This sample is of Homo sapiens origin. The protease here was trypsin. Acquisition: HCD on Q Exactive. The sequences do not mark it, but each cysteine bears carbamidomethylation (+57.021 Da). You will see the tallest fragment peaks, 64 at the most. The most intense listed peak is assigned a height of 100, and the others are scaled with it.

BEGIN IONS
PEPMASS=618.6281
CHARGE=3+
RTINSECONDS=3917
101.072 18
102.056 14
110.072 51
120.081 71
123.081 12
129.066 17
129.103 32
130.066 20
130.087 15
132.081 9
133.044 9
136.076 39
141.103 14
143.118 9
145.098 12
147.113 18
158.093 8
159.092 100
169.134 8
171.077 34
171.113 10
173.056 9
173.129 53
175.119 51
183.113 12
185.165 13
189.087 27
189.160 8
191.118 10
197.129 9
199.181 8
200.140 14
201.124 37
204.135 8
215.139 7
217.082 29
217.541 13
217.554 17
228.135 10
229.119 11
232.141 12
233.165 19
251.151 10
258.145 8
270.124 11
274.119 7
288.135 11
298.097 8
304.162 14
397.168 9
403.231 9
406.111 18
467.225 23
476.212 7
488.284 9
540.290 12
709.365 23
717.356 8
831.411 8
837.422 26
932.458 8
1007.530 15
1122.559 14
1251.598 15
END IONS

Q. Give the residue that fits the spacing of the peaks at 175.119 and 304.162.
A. A residue mass of 129.043, that of glutamate (E), matches the observed gap of 129.043.

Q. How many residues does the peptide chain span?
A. Length: 14 residues.

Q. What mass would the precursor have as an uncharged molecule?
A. The calculation (m/z − 1.00728) × 3 returns 1852.862 Da.

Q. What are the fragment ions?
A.
mz,ion
175.119,y1
304.162,y2
467.225,y3
709.365,y4
837.422,y5
1007.530,y7
1122.559,y8
1251.598,y9
217.082,b2
158.093,y1-NH3
717.356,y11-H2O^2
189.087,a2
101.072,imm(Q)
102.056,imm(E)
136.076,imm(Y)
159.092,imm(W)

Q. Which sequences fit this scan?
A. TDWTVEDGLQK[GG]YER
Reliability: high, 99%

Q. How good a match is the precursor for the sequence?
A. That is an error of +1.8 ppm, since the calculated m/z is 618.6270.

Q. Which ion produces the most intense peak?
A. m/z 159.092 is identified as imm(W), representing the immonium ion of tryptophan.

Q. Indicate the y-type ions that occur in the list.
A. y1, y2, y3, y4, y5, y7, y8 and y9.

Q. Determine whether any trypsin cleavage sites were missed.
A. Count: 0.